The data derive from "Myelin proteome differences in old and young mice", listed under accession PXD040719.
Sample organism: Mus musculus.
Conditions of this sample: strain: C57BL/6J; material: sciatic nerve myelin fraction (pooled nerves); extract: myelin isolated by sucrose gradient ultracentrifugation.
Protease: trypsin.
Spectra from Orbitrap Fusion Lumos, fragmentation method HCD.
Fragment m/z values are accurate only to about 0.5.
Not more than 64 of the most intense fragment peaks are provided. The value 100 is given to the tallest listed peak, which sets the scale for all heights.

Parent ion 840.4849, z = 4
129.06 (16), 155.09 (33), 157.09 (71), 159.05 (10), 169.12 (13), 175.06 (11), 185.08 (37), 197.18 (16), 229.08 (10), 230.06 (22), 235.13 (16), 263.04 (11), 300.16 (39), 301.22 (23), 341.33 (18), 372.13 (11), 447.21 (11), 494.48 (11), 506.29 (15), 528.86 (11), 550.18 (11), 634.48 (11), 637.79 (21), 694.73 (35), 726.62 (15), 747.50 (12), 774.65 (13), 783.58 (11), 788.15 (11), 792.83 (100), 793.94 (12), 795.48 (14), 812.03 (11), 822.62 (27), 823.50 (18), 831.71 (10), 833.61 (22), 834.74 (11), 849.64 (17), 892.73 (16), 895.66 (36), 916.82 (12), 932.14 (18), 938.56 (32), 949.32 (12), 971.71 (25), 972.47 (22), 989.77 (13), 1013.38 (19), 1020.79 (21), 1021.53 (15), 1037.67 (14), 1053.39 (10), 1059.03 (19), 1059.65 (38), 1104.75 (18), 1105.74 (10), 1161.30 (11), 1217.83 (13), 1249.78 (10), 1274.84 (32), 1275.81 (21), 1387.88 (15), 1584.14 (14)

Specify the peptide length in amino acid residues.
29 amino acid residues.

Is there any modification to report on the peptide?
Yes, the following: oxidation on M9.

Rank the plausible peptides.
ALDFTQWLM(ox)VLKISLPVIGLDELLKFIAR
Confidence: almost certain, 98%
Lower-ranked matches: none found

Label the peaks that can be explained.
157.09 a2 or y1-H2O | 159.05 immonium W | 175.06 y1 | 185.08 b2 | 229.08 y2-NH3 | 300.16 b3 | 341.33 y3-H2O | 447.21 b4 | 506.29 y4 | 528.86 y14+++ | 634.48 y5 | 694.73 y12++ | 747.50 y6 | 783.58 y14-H2O++ | 792.83 y14++ | 833.61 y22+++ | 892.73 y16++ | 895.66 y23+++ | 949.32 y17++ | 971.71 y8-H2O or y25+++ | 989.77 y8 | 1013.38 y18++ | 1020.79 y26+++ | 1059.03 y27+++ | 1104.75 y9 | 1105.74 y9 13C | 1217.83 y10 | 1274.84 y11 | 1275.81 y11 13C | 1387.88 y12 | 1584.14 y14 or b28-H2O++